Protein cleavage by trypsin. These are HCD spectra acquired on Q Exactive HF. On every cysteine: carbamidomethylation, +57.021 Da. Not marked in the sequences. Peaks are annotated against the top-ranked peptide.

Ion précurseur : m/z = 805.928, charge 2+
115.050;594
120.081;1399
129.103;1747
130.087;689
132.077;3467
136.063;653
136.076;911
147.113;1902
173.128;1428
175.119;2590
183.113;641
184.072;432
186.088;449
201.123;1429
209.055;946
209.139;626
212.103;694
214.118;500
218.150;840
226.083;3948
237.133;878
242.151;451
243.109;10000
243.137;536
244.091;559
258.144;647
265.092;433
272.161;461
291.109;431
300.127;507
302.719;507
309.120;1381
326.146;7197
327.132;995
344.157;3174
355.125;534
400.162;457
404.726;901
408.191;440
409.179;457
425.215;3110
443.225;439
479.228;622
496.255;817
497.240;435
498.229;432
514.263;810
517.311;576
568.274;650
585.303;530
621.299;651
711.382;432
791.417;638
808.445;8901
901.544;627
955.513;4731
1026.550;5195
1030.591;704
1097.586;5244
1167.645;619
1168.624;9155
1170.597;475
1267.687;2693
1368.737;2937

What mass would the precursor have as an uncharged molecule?
1609.841 Da, i.e. (m/z − 1.00728) × 2.

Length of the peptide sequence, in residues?
Length: 16 residues.

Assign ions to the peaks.
175.12 y_1 +R
517.31 y_5
808.45 y_8 +PGH
404.73 y_8++
955.51 y_9 +F
1026.55 y_10 +A
1097.59 y_11 +A
1168.62 y_12 +A
1267.69 y_13 +V
1368.74 y_14 +T
243.11 b_2 +NQ
344.16 b_3 +T
443.23 b_4 +V
514.26 b_5 +A
585.30 b_6 +A
791.42 y_8-NH3
226.08 b_2-NH3
326.15 b_3-H2O
327.13 b_3-NH3
425.22 b_4-H2O
496.26 b_5-H2O
497.24 b_5-NH3
568.27 b_6-NH3
173.13 int TV-CO
183.11 int TV-H2O
201.12 int TV
214.12 int AAA
242.15 int VAA
272.16 int TVA
120.08 imm(F)

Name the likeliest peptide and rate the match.
NQTVAAAFPGHTAAVR
Assignment confidence: 99%
Runners-up: n/a